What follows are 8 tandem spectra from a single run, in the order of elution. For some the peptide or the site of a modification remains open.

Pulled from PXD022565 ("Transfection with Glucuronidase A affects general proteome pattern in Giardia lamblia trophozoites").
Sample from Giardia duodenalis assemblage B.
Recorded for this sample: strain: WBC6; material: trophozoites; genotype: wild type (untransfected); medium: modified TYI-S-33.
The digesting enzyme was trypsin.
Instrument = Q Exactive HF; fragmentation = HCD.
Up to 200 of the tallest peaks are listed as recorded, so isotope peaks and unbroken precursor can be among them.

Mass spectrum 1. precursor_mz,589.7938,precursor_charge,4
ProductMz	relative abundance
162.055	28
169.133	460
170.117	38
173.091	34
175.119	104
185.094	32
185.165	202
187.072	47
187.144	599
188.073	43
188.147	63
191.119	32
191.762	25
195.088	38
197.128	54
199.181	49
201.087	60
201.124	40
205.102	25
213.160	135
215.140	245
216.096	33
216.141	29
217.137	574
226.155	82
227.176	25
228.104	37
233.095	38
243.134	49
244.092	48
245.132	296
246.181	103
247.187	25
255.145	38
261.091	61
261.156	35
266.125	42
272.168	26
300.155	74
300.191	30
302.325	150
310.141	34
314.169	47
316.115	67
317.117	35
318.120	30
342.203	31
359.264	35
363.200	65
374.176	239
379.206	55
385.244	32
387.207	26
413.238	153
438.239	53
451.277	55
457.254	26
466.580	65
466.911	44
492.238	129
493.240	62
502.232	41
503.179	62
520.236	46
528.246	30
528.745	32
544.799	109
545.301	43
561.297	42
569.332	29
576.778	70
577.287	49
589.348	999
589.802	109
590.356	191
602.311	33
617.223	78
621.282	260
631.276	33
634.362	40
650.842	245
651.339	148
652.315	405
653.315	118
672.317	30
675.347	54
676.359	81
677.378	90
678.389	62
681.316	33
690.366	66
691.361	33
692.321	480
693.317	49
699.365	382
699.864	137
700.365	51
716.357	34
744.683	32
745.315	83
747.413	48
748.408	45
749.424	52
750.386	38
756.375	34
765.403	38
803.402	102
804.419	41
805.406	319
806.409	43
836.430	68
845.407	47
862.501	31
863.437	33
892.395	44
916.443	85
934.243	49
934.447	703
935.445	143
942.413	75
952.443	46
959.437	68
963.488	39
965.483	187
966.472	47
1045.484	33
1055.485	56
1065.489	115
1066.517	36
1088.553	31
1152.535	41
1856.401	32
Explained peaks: 187.144 -> a2+; 188.147 -> a2+ isotope; 197.128 -> b2-H2O+; 215.140 -> b2+; 216.141 -> b2+ isotope; 244.092 -> int(DAG); 246.181 -> y2+; 247.187 -> y2+ isotope; 310.141 -> int(PPD); 359.264 -> y3+; 387.207 -> int(C(cam)II); 466.580 -> y13+++; 466.911 -> y13+++ isotope; 502.232 -> int(KPEM(ox)); 503.179 -> int(PEM(ox)E); 520.236 -> b9-NH3++; 528.745 -> b9++; 544.799 -> y10++; 545.301 -> y10++ isotope; 569.332 -> b5+; 577.287 -> b10++; 602.311 -> y11++; 617.223 -> int(PEM(ox)EN); 650.842 -> y12++; 651.339 -> y12++ isotope; 690.366 -> y13-H2O++; 699.365 -> y13++; 699.864 -> y13++ isotope; 700.365 -> y13++ 2nd isotope; 716.357 -> b6+; 747.413 -> y6+; 756.375 -> y14++; 804.419 -> y7+; 845.407 -> b7+; 942.413 -> b8-NH3+; 959.437 -> b8+
Peptide matches:
1. TLKPEM(ox)ENPPDAGRGDC(cam)IIVK (0.99)
Neutral mass: 2355.146 Da

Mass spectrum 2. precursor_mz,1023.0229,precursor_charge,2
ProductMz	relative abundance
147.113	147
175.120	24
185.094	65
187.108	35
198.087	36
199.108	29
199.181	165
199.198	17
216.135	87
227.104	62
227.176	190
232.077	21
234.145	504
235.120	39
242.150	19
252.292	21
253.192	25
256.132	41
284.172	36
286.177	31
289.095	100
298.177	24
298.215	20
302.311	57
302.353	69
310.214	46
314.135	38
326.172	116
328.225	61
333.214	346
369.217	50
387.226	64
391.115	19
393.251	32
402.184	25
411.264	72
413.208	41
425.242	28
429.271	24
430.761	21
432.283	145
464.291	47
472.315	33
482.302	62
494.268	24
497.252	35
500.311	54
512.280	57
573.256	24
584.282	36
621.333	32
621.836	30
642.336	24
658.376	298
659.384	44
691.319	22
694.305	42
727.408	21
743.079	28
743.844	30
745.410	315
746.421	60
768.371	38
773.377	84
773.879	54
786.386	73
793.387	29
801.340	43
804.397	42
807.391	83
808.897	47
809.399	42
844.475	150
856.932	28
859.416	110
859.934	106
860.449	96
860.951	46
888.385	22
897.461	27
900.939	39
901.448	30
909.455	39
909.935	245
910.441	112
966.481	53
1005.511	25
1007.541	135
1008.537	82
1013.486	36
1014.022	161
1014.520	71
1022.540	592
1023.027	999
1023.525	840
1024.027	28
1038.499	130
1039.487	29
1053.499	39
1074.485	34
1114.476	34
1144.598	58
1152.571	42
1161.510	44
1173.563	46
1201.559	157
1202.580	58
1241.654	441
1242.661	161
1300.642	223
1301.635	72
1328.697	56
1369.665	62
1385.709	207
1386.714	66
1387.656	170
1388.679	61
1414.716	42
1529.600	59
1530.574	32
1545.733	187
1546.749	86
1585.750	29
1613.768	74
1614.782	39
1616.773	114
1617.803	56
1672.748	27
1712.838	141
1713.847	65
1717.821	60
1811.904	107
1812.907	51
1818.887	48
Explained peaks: 147.113 -> y1+; 185.094 -> int(SP); 187.108 -> int(VS); 199.108 -> int(PE-CO); 199.181 -> a2+; 216.135 -> y2-H2O+; 227.104 -> int(PE); 227.176 -> b2+; 232.077 -> int(AC(cam)); 234.145 -> y2+; 235.120 -> int(PH); 286.177 -> int(VVS); 289.095 -> int(AC(cam)G); 310.214 -> b3-H2O+; 314.135 -> int(SPE); 326.172 -> int(PEV); 328.225 -> b3+; 333.214 -> y3+; 387.226 -> int(LTTA); 411.264 -> b4-H2O+; 425.242 -> int(PEVV); 429.271 -> b4+; 432.283 -> y4+; 472.315 -> a5+; 482.302 -> b5-H2O+; 497.252 -> int(PHYV); 500.311 -> b5+; 584.282 -> int(PHYVS); 621.333 -> y11++; 621.836 -> y11++ isotope; 642.336 -> b6-H2O+; 658.376 -> y6+; 659.384 -> y6+ isotope; 727.408 -> y7-H2O+; 745.410 -> y7+; 773.377 -> y14++; 773.879 -> y14++ isotope; 786.386 -> b8-H2O+; 804.397 -> b8+; 807.391 -> b15++; 808.897 -> y15++; 809.399 -> y15++ isotope; 844.475 -> y8+; 856.932 -> b16++; 859.416 -> y16++; 897.461 -> b17-H2O++; 900.939 -> y17-H2O++; 901.448 -> y17-H2O++ isotope; 909.935 -> y17++; 910.441 -> y17++ isotope; 966.481 -> y18++; 1007.541 -> y9+; 1008.537 -> y9+ isotope; 1014.022 -> prec-H2O++; 1014.520 -> prec-H2O++ isotope; 1023.027 -> prec++; 1023.525 -> prec++ isotope; 1024.027 -> prec++ 2nd isotope; 1038.499 -> b10+; 1144.598 -> y10+; 1201.559 -> b11+; 1241.654 -> y11+; 1242.661 -> y11+ isotope; 1300.642 -> b12+; 1301.635 -> b12+ isotope; 1328.697 -> y12+; 1369.665 -> b13-H2O+; 1385.709 -> y13+; 1386.714 -> y13+ isotope; 1387.656 -> b13+; 1545.733 -> y14+; 1546.749 -> y14+ isotope; 1613.768 -> b15+; 1614.782 -> b15+ isotope; 1616.773 -> y15+; 1712.838 -> b16+; 1713.847 -> b16+ isotope; 1717.821 -> y16+; 1811.904 -> b17+; 1812.907 -> b17+ isotope; 1818.887 -> y17+
Peptide matches:
1. LLTTAC(cam)GSPHYVSPEVVSK (0.99)
Neutral mass: 2044.031 Da

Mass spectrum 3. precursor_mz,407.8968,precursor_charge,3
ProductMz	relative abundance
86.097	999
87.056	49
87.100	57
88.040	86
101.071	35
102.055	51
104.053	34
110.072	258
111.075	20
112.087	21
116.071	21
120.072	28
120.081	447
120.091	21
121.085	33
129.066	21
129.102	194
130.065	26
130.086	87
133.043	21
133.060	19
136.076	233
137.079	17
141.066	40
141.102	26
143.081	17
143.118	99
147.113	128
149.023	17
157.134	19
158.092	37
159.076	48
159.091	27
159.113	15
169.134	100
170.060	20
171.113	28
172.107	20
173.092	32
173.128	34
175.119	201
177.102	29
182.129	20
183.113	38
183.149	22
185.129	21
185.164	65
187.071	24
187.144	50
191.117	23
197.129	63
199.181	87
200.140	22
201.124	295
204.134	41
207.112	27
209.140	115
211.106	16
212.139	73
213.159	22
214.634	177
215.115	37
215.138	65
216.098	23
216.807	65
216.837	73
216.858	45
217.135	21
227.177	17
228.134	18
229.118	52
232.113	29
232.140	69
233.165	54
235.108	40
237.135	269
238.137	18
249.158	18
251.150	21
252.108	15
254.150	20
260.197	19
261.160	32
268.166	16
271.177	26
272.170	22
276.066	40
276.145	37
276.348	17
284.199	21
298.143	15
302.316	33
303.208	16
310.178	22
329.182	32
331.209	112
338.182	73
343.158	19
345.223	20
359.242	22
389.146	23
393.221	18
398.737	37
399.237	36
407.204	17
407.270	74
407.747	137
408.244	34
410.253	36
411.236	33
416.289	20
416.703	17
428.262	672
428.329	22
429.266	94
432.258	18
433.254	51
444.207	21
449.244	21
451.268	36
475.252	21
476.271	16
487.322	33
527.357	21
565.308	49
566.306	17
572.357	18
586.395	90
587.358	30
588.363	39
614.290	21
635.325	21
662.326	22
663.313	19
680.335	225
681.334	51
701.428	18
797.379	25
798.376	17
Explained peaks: 86.097 -> Imm-L/I; 87.056 -> Imm-N; 87.100 -> Imm-L/I isotope; 88.040 -> Imm-D; 110.072 -> Imm-H; 111.075 -> Imm-H isotope; 112.087 -> Imm-R-NH3; 158.092 -> y1-NH3+; 169.134 -> int(PV-CO); 173.128 -> int(VT-CO); 175.119 -> y1+; 183.113 -> int(VT-H2O); 187.144 -> int(TI-CO); 197.129 -> int(PV); 200.140 -> int(IN-CO); 201.124 -> int(VT); 209.140 -> a2+; 214.634 -> y4++; 215.115 -> y2-NH3+; 215.138 -> int(TI); 228.134 -> int(IN); 229.118 -> int(DL); 232.140 -> y2+; 237.135 -> b2+; 238.137 -> b2+ isotope; 254.150 -> int(PVG); 271.177 -> y5++; 329.182 -> int(TIN); 331.209 -> y3+; 338.182 -> b3+; 410.253 -> y4-H2O+; 411.236 -> y4-NH3+; 428.262 -> y4+; 429.266 -> y4+ isotope; 433.254 -> b4-H2O+; 444.207 -> int(TIND); 451.268 -> b4+; 565.308 -> b5+; 566.306 -> b5+ isotope; 662.326 -> b6-H2O+; 663.313 -> b6-NH3+; 680.335 -> b6+; 681.334 -> b6+ isotope
Peptide matches:
1. HVTINDLPVGR as its M+1 isotope (0.90)
Neutral mass: 1220.669 Da (M+1 peak)

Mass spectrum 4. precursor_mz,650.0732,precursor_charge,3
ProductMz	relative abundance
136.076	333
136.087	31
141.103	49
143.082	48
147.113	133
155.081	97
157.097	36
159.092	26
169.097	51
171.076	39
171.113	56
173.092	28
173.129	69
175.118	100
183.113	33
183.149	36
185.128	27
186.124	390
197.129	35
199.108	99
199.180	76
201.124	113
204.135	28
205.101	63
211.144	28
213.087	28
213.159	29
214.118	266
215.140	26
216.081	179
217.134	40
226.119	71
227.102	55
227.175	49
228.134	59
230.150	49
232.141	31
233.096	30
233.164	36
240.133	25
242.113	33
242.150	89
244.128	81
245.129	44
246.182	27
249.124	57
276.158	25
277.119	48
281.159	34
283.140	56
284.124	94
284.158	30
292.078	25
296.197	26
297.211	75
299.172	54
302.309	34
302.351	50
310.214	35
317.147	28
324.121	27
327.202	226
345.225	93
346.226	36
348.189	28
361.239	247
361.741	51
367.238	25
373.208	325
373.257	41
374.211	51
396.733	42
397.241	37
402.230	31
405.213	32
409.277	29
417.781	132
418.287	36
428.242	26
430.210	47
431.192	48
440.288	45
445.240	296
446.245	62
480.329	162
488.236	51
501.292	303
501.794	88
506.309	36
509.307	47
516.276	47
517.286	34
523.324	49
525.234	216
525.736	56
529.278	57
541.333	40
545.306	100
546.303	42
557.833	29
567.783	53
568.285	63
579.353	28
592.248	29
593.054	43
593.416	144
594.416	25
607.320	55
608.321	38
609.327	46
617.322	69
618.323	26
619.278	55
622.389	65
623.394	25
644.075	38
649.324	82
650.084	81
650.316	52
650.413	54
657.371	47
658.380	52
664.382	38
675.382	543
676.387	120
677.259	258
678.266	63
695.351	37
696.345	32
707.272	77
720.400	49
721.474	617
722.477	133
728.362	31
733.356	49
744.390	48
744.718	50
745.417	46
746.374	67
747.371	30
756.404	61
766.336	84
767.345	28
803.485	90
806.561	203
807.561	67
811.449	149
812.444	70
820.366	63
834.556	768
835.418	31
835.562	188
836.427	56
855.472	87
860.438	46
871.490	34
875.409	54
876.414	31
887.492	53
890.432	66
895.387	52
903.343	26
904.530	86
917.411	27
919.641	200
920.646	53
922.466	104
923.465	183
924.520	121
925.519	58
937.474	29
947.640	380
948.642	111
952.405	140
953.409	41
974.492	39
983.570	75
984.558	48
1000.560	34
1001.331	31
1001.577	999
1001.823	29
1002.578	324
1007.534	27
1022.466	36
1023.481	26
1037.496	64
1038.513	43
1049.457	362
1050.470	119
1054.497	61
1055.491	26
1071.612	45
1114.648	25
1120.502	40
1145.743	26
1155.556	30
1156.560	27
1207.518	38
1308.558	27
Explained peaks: 147.113 -> y1+; 175.118 -> b3-H2O++; 197.129 -> y3++; 246.182 -> y2+; 283.140 -> int(PGQ); 297.211 -> b5++; 361.239 -> b6++; 361.741 -> b6++ isotope; 417.781 -> b7++; 418.287 -> b7++ isotope; 430.210 -> int(PGQF); 480.329 -> b4+; 501.292 -> y9++; 501.794 -> y9++ isotope; 529.278 -> int(PGQFV); 557.833 -> y10++; 593.416 -> b5+; 594.416 -> b5+ isotope; 644.075 -> prec-H2O+++; 675.382 -> y6+; 676.387 -> y6+ isotope; 721.474 -> b6+; 722.477 -> b6+ isotope; 803.485 -> y7+; 806.561 -> a7+; 807.561 -> a7+ isotope; 834.556 -> b7+; 835.562 -> b7+ isotope; 887.492 -> y8-NH3+; 904.530 -> y8+; 919.641 -> a8+; 920.646 -> a8+ isotope; 947.640 -> b8+; 948.642 -> b8+ isotope; 983.570 -> y9-H2O+; 984.558 -> y9-NH3+; 1001.577 -> y9+; 1002.578 -> y9+ isotope; 1145.743 -> b10+
Peptide matches:
1. RPLILQLIPTKPGQFVK (0.99)
Neutral mass: 1947.198 Da
Further peaks fit a co-eluting peptide: NVILTVTSAPGEFMDPEK (3+, m/z 650.00): 214.118 -> b2+; 276.158 -> y2+; 327.202 -> b3+; 373.208 -> y3+; 440.288 -> b4+; 488.236 -> y4+; 541.333 -> b5+; 619.278 -> y5+; 895.387 -> y7+; 952.405 -> y8+; 1049.457 -> y9+; 1120.502 -> y10+

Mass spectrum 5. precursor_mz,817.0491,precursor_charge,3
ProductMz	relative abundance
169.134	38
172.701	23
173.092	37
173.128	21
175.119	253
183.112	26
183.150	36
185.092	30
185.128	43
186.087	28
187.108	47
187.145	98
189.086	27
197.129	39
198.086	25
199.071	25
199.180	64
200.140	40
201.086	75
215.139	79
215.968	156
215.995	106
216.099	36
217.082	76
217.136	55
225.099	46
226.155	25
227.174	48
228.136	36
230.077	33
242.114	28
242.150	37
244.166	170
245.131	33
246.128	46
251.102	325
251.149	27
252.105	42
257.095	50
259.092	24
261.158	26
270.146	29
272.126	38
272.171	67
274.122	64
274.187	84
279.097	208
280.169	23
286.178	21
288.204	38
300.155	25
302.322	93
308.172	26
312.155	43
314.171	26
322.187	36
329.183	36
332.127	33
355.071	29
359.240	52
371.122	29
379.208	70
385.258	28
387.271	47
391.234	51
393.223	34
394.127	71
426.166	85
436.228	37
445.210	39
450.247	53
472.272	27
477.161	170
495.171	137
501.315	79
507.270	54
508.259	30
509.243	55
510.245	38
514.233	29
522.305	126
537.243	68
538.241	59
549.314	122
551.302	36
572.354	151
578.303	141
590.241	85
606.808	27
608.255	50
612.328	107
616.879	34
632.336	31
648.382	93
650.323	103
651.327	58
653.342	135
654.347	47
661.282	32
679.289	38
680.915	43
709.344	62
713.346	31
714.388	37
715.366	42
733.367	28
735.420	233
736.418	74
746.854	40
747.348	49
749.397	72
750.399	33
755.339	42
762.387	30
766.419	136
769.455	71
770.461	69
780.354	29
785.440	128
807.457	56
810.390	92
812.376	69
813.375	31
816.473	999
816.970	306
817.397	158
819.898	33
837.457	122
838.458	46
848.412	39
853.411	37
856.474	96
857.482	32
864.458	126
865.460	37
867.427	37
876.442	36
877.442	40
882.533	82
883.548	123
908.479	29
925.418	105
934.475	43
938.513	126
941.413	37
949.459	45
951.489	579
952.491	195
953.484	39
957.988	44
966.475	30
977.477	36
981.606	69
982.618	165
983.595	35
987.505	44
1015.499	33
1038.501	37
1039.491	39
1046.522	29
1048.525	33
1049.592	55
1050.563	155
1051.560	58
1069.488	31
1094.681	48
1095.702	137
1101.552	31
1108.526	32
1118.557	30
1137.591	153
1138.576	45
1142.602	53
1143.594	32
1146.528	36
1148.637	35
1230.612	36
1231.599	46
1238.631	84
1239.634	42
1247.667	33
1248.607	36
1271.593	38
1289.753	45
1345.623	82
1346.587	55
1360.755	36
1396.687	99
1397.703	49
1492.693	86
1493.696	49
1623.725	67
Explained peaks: 175.119 -> y1+; 322.187 -> y2+; 371.122 -> b4-NH3+; 436.228 -> y3+; 507.270 -> y4+; 578.303 -> y5+; 709.344 -> y6+; 810.390 -> y7+; 925.418 -> y8+; 957.988 -> y16++; 1038.501 -> y9+
Peptide matches:
1. SADNM(ox)YLTIKEEIDTMAANFR (0.90)
Neutral mass: 2448.125 Da
Further peaks fit a co-eluting peptide: DYDTIAEMLGTTSVSEYANIVR (3+, m/z 816.73): 274.187 -> y2+; 279.097 -> b2+; 387.271 -> y3+; 495.171 -> b4+; 501.315 -> y4+; 572.354 -> y5+; 608.255 -> b5+; 679.289 -> b6+; 864.458 -> y7+; 951.489 -> y8+; 1050.563 -> y9+; 1137.591 -> y10+; 1238.631 -> y11+

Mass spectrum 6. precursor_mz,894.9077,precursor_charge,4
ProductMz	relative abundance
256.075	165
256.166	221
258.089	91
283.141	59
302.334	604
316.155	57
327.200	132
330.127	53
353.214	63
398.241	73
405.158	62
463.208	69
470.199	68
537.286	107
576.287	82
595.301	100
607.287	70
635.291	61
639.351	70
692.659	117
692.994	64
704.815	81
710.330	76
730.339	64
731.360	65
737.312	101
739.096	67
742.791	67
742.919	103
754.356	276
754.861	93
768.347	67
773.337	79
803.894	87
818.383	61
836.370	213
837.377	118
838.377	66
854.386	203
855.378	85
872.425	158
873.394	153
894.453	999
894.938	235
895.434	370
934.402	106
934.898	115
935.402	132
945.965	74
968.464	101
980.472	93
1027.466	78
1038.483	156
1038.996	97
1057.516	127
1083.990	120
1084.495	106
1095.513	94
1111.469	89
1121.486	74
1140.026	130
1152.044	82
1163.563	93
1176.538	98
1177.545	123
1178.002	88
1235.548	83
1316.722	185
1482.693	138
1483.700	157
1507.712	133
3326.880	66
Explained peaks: none
Peptide matches: no peptide assigned
Neutral mass: 3575.602 Da

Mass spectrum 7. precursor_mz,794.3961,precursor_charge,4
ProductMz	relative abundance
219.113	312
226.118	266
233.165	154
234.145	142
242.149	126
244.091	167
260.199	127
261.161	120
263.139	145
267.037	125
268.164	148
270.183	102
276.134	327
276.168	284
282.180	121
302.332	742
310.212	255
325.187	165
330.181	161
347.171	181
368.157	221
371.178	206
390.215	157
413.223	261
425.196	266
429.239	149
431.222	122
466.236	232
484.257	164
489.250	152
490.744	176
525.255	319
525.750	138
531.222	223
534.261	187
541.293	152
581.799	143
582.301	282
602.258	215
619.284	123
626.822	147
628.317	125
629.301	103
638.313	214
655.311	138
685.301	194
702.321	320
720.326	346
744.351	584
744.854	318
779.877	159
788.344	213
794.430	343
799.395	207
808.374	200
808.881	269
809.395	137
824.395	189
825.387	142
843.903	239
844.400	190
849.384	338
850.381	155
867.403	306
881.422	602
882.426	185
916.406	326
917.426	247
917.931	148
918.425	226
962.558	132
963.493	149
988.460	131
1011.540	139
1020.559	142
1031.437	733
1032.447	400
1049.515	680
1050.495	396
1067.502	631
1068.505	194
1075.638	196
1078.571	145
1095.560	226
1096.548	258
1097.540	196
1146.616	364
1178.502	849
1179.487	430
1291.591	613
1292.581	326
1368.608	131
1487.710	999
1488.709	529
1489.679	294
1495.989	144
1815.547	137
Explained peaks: none
Peptide matches: no peptide assigned
Neutral mass: 3173.555 Da

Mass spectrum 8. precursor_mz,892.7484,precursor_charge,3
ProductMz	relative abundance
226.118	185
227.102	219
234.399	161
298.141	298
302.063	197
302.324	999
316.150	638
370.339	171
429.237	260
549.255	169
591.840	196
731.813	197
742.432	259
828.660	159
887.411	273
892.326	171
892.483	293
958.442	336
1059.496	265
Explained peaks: 227.102 -> b2-H2O+; 298.141 -> b3-H2O+; 316.150 -> b3+; 429.237 -> b4+; 887.411 -> y7+; 958.442 -> y8+; 1059.496 -> y9+
Peptide matches:
1. (ac)-TTALSSQEQLC(cam)IDGATATSMMVYR (0.60)
Neutral mass: 2675.223 Da